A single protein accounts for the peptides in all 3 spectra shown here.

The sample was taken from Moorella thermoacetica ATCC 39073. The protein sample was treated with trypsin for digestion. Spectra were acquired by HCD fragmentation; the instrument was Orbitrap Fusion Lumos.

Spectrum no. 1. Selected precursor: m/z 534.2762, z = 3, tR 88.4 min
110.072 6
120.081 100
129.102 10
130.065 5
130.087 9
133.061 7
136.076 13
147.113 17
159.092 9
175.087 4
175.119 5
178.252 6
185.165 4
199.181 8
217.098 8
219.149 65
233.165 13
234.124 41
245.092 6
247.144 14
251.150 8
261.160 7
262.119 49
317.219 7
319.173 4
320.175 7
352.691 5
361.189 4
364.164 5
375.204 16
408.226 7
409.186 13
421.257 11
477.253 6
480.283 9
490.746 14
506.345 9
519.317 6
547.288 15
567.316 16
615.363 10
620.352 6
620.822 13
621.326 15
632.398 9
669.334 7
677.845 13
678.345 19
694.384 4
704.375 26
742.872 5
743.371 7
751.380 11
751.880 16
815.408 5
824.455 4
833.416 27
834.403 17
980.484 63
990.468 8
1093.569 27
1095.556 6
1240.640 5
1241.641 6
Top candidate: VFNFLFEHSYGLK [99%]
Peak identities:
147.113: y(1)
317.219: y(3)
480.283: y(4)
567.316: y(5)
704.375: y(6)
352.691: y(6)^2
833.416: y(7)
980.484: y(8)
490.746: y(8)^2
1093.569: y(9)
547.288: y(9)^2
1240.640: y(10)
620.822: y(10)^2
677.845: y(11)^2
751.380: y(12)^2
247.144: b(2)
361.189: b(3)
129.102: y(1)-H2O
130.087: y(1)-NH3
815.408: y(7)-H2O
669.334: y(11)-NH3^2
742.872: y(12)-NH3^2
219.149: a(2)
233.165: int FL-CO
234.124: int FN-CO
261.160: int FL
262.119: int FN
375.204: int NFL
408.226: int FLF
409.186: int FNF
110.072: imm(H)
120.081: imm(F)
136.076: imm(Y)
621.326: y(10)^2 iso1
678.345: y(11)^2 iso1
743.371: y(12)-NH3^2 iso1
751.880: y(12)^2 iso1
1241.641: y(10) iso1

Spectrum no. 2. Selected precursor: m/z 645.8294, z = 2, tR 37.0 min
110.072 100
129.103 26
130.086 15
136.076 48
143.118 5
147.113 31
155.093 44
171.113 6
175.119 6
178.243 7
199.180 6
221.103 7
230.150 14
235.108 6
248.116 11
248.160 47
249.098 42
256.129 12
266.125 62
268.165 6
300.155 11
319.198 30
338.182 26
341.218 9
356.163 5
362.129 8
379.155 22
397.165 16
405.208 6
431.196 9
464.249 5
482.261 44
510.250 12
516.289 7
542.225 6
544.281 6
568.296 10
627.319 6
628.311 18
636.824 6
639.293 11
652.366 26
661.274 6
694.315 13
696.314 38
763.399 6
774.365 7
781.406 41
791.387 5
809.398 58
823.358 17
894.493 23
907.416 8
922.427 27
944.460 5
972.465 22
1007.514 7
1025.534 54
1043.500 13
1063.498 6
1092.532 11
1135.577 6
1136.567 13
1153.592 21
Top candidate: HQMLEGIYATK [99%]
Peak identities:
147.113: y(1)
248.160: y(2)
319.198: y(3)
482.261: y(4)
652.366: y(6)
781.406: y(7)
894.493: y(8)
1025.534: y(9)
1153.592: y(10)
266.125: b(2)
397.165: b(3)
510.250: b(4)
639.293: b(5)
696.314: b(6)
809.398: b(7)
972.465: b(8)
1043.500: b(9)
129.103: y(1)-H2O
130.086: y(1)-NH3
230.150: y(2)-H2O
464.249: y(4)-H2O
763.399: y(7)-H2O
1007.514: y(9)-H2O
1135.577: y(10)-H2O
1136.567: y(10)-NH3
568.296: y(10)-H2O^2
248.116: b(2)-H2O
249.098: b(2)-NH3
379.155: b(3)-H2O
791.387: b(7)-H2O
944.460: a(8)
636.824: p-H2O^2
143.118: int GI-CO
171.113: int GI
235.108: int YA
300.155: int LEG
431.196: int MLEG
110.072: imm(H)
136.076: imm(Y)

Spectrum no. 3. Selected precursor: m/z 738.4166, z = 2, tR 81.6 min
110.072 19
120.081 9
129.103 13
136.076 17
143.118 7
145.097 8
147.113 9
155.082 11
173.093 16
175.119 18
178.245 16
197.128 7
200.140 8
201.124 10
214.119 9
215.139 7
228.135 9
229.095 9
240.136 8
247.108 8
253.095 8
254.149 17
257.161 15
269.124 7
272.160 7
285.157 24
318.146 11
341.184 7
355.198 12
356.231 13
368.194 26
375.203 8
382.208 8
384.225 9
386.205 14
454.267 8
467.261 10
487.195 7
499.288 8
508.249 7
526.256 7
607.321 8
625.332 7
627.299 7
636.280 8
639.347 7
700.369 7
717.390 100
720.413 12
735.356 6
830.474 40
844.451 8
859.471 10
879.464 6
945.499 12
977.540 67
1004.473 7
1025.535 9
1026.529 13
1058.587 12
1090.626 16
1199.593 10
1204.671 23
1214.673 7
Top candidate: TAVNLFIPTSGISR [99%]
Peak identities:
175.119: y(1)
717.390: y(7)
830.474: y(8)
977.540: y(9)
1090.626: y(10)
1204.671: y(11)
173.093: b(2)
272.160: b(3)
386.205: b(4)
499.288: b(5)
1214.673: b(12)
700.369: y(7)-NH3
155.082: b(2)-H2O
254.149: b(3)-H2O
368.194: b(4)-H2O
145.097: a(2)
200.140: int NL-CO
201.124: int IS
214.119: int VN
228.135: int NL
285.157: int AVN
375.203: int NLF
120.081: imm(F)

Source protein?
Uncharacterized protein (Moth_0366, Q2RLI9).

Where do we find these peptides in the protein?
TAVNLFIPTSGISR (64-77), HQMLEGIYATK (221-231), VFNFLFEHSYGLK (261-273).

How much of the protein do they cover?
The coverage comes to 38 of 323 residues, or 12%.